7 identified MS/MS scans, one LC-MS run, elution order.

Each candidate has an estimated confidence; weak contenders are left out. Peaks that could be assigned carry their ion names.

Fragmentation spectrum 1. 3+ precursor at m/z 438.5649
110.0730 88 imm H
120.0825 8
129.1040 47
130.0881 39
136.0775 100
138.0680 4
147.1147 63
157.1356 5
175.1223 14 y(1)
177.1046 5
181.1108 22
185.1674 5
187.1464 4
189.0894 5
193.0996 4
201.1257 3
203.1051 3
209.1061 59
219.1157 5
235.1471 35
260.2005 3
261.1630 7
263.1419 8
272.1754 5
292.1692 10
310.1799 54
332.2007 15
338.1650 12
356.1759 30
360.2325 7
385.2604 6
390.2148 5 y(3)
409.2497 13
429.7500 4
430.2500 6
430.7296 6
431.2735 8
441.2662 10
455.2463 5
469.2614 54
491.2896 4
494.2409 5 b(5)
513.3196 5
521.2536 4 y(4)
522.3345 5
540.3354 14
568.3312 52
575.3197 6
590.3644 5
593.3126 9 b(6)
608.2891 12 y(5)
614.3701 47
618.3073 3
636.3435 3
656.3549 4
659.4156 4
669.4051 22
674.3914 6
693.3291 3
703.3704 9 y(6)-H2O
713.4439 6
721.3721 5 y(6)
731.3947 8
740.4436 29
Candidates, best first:
1) IHGDAVLSMQSR	90%
Neutral mass: 1312.673 Da

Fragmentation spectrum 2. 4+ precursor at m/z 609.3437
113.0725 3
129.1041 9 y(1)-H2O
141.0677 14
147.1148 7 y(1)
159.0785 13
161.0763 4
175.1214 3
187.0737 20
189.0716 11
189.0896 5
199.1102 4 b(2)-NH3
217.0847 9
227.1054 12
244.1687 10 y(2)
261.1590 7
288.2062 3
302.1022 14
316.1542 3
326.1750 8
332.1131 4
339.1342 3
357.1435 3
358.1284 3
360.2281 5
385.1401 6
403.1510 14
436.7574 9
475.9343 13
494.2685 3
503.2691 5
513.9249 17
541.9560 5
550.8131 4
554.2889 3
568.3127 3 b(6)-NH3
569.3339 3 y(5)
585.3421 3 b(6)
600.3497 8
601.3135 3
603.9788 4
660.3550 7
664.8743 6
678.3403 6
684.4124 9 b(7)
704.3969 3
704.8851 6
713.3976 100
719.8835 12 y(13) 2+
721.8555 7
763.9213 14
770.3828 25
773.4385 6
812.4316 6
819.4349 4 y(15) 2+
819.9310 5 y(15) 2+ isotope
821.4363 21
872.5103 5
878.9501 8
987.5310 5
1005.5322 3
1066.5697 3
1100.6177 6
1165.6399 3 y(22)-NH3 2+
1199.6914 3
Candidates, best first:
1) SKVVGNVIAQPEVDKEATPDIPK	90%
Protein: DNA-directed RNA polymerase subunit beta' (rpoC, A0AB35G0Q7); Neutral mass: 2433.346 Da
Probable second peptide in the scan: ADDTPEVIDNRLEVNK, charge 3, m/z 609.98; its peaks: 187.0737 (b(2)); 261.1590 (y(2)); 302.1022 (b(3)); 360.2281 (y(3)); 403.1510 (b(4)); 872.5103 (y(7)); 987.5310 (y(8)); 1100.6177 (y(9)); 1199.6914 (y(10))

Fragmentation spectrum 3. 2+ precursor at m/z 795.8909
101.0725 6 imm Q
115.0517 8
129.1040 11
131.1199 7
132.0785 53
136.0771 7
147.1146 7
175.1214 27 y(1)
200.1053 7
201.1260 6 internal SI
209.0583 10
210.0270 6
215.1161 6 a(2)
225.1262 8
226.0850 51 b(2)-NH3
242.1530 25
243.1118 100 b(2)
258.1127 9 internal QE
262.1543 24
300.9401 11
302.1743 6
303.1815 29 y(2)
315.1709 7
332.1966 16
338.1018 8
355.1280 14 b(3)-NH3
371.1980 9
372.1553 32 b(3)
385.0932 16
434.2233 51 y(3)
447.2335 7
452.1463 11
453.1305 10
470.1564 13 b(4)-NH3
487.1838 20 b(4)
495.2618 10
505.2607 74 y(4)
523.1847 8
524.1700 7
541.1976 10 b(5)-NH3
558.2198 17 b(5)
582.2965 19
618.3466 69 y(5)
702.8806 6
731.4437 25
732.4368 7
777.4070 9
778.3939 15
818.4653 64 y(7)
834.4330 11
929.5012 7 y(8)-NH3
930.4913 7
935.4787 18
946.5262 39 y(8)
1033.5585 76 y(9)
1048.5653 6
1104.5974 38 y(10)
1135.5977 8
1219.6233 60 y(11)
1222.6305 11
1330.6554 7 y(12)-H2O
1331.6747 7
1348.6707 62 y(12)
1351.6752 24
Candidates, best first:
1) NQEDASQSILAMQR	99%
Neutral mass: 1589.767 Da

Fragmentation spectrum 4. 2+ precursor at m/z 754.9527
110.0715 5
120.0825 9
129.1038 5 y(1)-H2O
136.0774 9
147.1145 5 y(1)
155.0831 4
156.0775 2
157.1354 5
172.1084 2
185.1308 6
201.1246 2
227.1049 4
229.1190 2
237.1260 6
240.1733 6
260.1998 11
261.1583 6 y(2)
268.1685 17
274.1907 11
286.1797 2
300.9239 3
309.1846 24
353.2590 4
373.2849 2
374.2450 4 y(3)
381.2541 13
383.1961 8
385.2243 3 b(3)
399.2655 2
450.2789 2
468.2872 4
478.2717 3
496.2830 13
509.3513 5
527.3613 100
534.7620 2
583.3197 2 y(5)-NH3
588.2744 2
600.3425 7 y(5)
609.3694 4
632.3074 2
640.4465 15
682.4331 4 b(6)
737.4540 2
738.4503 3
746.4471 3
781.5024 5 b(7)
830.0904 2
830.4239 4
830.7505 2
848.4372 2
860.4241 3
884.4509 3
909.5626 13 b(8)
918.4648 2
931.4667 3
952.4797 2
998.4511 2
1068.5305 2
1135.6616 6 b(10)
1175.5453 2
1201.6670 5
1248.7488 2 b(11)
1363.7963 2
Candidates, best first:
1) RLDALIVQPELNK	90%
Neutral mass: 1507.891 Da

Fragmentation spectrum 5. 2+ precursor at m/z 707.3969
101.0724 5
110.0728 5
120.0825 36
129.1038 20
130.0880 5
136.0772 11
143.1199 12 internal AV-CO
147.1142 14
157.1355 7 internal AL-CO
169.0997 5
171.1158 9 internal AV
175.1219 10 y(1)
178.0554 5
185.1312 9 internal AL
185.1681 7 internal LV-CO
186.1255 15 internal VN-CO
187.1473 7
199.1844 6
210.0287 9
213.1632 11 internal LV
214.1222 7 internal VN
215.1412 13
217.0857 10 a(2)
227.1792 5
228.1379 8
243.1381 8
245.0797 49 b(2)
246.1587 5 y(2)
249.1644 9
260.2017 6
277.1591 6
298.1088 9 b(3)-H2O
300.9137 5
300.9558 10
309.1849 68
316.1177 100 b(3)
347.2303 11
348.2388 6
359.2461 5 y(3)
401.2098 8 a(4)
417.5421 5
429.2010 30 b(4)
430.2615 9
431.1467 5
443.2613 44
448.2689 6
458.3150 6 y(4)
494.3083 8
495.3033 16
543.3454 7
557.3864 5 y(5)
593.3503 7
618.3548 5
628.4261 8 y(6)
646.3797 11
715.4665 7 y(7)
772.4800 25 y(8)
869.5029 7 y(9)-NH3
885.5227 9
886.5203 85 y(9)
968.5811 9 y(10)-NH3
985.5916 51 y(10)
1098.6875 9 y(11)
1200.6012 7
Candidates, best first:
1) DEALVNGSAVVLAR	99%
Neutral mass: 1412.779 Da

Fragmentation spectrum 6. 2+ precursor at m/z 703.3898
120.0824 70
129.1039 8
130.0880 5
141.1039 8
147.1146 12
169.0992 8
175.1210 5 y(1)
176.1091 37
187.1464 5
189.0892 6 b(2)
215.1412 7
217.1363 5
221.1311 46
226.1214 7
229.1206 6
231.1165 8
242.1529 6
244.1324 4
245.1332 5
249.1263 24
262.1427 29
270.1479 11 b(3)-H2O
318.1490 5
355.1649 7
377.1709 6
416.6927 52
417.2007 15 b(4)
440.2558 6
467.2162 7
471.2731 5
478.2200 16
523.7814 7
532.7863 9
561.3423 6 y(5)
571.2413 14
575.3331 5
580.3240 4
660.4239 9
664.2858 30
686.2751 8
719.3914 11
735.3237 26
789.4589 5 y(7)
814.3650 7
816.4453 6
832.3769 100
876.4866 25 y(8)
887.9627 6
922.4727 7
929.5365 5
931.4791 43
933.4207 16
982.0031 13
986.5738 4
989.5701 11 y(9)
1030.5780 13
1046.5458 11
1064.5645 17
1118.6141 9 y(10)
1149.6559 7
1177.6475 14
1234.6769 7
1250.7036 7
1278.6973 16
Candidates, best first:
1) TSVEISEVTTLAR	90%
Protein: Phenylalanine--tRNA ligase beta subunit (pheT, A0AB35FXQ7); Neutral mass: 1404.765 Da

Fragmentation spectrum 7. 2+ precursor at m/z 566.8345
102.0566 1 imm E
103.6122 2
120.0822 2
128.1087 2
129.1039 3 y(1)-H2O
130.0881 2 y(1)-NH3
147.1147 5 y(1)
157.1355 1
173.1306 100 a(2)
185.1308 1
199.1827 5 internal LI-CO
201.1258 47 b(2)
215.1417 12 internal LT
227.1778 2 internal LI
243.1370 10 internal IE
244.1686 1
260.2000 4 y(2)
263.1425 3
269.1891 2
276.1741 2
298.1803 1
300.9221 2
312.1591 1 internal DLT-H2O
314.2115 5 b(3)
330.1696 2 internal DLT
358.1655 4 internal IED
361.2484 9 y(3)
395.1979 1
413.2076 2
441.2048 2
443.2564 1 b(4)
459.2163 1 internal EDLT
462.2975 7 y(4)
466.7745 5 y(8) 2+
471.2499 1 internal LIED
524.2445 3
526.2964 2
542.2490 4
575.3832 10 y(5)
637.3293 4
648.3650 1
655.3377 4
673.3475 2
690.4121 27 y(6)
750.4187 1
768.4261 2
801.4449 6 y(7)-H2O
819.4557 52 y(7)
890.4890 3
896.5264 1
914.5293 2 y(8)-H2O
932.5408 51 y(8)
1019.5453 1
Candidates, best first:
1) SLIEDLTTLK	99%
Protein: Phenylalanine--tRNA ligase alpha subunit (pheS, A0AB35FXA9); Neutral mass: 1131.654 Da

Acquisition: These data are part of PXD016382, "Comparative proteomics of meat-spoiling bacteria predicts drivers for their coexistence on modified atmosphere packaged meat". The sample: material: bacterial cells; medium: meat simulation medium; time: exponential growth phase. Proteins were digested with trypsin. Run on Q Exactive HF-X, fragmented with HCD.